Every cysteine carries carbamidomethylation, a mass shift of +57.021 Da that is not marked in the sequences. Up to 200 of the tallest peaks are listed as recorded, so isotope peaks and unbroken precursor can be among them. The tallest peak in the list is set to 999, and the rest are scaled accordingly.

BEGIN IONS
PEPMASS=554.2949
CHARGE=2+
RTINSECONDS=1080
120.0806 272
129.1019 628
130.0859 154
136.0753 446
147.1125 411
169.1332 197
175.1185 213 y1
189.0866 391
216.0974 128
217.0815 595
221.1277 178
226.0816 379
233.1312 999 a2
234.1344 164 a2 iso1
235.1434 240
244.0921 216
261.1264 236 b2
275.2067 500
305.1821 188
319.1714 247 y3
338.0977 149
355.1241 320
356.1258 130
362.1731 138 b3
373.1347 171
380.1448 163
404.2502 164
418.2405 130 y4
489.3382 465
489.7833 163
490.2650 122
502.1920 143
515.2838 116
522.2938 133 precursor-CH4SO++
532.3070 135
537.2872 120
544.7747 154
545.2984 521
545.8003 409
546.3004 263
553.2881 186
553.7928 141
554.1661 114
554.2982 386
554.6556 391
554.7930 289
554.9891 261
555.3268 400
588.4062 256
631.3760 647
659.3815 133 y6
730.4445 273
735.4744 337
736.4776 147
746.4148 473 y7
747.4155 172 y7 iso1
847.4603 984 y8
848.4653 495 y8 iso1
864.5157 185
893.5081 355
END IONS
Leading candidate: M[+15.9949]ITSLQVGSR [confident, 99%]
Formula: C45H82N14O16S
Monoisotopic mass: 1106.5754 Da
Intensity explained: 26%
Residues whose order the peaks leave open: M1-I2, L5-Q6, G8-S9

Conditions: The sample: material: biological traces on historical clothing; extract: SDS-PAGE single band, trypsin digest. Proteolysis: trypsin. Instrument: Orbitrap Astral.